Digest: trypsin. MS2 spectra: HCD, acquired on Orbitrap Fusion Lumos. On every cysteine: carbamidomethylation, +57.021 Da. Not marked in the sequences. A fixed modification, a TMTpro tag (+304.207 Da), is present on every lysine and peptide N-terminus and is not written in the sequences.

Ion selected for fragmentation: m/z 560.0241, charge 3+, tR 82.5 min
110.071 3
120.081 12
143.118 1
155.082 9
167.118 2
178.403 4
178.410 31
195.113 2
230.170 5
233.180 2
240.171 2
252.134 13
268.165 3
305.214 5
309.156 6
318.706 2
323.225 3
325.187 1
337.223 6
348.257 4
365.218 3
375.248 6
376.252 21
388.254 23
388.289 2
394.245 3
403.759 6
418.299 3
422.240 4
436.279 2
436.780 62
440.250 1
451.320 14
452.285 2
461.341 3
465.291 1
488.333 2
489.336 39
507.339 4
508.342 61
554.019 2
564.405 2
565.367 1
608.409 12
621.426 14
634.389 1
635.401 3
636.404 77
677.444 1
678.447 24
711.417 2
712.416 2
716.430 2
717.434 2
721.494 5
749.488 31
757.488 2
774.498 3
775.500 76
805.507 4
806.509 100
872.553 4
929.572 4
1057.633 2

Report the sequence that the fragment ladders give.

At charge 3+, a precursor m/z of 560.0241 gives a neutral mass of 1677.050 Da.

y ions: C-terminus first, starting mass water plus a proton (19.018):
y1 451.320: +432.302 = K(+304.21)
y2 508.342: +57.022 = G
y3 621.426: +113.084 = L/I
y4 678.447: +57.021 = G
y5 775.500: +97.053 = P
y6 872.553: +97.053 = P
y7 929.572: +57.019 = G
Taking the last y ion from MH+ leaves 748.49 = a gap, not read here

b series, read from the N-terminus, beginning at a proton (1.007):
b1 376.252: +375.245 = A with the terminal +304.21
b2 489.336: +113.084 = L/I
b3 636.404: +147.068 = F
b4 749.488: +113.084 = L/I
b5 806.509: +57.021 = G
b ion 1057.633: +251.124 = a gap, not read here
Beyond the last b ion, up to the whole peptide (MH+, less water): 602.41 = a gap, not read here

The matched peptide is ALFLGPPGLGK, calculated mass 1677.047 Da. The ladders do not distinguish L from I.

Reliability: 99%
Matched peaks: 120.081 imm F, 155.082 internal-GP, 167.118 internal-PP-CO, 195.113 internal-PP, 252.134 internal-GPP, 268.165 internal-LGP, 305.214 cleaved tag, 309.156 internal-GPPG, 325.187 internal-PGLG, 348.257 a1, 365.218 internal-LGPP, 376.252 b1, 388.254 y5 2+, 422.240 internal-PPGLG, 436.780 y6 2+, 451.320 y1, 461.341 a2, 465.291 y7 2+, 489.336 b2, 508.342 y2, 554.019 parent-H2O 3+, 608.409 a3, 621.426 y3, 636.404 b3, 678.447 y4, 721.494 a4, 749.488 b4, 775.500 y5, 806.509 b5, 872.553 y6, 929.572 y7, 1057.633 b8